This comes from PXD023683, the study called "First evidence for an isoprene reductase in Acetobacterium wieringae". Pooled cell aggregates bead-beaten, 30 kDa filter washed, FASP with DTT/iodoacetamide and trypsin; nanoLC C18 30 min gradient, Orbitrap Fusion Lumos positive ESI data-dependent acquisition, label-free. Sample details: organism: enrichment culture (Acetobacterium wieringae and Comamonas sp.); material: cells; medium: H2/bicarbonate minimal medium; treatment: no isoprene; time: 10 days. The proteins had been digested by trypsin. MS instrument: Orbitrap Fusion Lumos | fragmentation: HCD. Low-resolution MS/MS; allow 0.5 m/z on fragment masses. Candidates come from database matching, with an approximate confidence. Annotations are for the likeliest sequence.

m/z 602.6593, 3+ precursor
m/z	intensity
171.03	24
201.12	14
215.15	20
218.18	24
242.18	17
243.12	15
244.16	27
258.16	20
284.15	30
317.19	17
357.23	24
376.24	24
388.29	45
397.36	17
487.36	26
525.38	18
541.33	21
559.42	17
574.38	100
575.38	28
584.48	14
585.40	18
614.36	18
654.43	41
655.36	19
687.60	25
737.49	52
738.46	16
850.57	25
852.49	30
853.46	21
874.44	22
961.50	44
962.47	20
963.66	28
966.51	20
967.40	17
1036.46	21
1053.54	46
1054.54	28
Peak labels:
ion	m/z
y2	218.18
y4	388.29
y5	487.36
y5++	244.16
y6	574.38
y7	737.49
y8	852.49
y9	966.51
y10	1053.54
b2	171.03
b3	284.15
b4	397.36
b5	525.38
b6	654.43
y2-NH3	201.12
y6 iso1	575.38
b6 iso1	655.36
y8 iso1	853.46
y10 iso1	1054.54
Best candidate: VAIIQEVSNDYSVGLAK (confidence 0.99)
Intensity explained: 58%
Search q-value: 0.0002
Neutral mass: 1804.956 Da